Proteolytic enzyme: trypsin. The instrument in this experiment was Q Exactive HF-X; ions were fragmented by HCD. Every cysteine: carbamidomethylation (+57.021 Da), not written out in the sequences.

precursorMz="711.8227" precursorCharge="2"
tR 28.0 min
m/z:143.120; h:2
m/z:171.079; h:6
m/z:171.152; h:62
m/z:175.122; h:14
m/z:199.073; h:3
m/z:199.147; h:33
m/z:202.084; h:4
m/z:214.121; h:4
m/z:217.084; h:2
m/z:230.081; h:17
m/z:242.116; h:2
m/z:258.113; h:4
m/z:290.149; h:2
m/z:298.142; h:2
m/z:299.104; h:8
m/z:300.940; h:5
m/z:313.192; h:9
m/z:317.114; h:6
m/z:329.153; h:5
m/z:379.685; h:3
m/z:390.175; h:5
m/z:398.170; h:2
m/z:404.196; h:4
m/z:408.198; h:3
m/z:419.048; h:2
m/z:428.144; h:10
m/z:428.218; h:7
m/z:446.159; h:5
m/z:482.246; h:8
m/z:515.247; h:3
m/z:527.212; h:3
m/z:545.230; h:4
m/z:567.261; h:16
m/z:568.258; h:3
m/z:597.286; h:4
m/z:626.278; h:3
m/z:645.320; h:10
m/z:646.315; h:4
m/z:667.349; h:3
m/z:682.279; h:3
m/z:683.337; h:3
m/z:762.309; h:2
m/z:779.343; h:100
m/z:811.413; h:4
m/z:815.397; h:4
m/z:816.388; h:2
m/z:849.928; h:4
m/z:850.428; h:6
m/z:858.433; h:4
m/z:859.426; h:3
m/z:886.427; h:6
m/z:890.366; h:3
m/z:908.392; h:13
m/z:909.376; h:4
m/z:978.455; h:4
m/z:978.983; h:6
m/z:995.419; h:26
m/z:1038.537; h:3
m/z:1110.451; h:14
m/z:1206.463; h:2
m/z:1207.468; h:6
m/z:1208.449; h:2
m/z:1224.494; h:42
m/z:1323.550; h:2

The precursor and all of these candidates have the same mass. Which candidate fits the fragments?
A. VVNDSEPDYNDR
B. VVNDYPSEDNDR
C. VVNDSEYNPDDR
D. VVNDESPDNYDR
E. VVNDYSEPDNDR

Best fit: A
b and y ions with a match: 15 for A, 10 for B, 13 for C, 13 for D and 10 for E.

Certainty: 0.99
Peak assignments:
171.152	a2
175.122	y1
199.073	SE-H2O internal
199.147	b2
202.084	ND-CO internal
214.121	VN internal
217.084	SE internal
230.081	ND internal
290.149	y2
299.104	NDS-H2O internal
313.192	b3
317.114	NDS internal
329.153	VND internal
390.175	y6²⁺
404.196	y3
428.218	b4
446.159	NDSE internal
515.247	b5
567.261	y4
626.278	b6-H2O
762.309	y6-NH3
779.343	y6
890.366	y7-H2O
908.392	y7
995.419	y8
1110.451	y9
1207.468	y10-NH3
1224.494	y10
1323.550	y11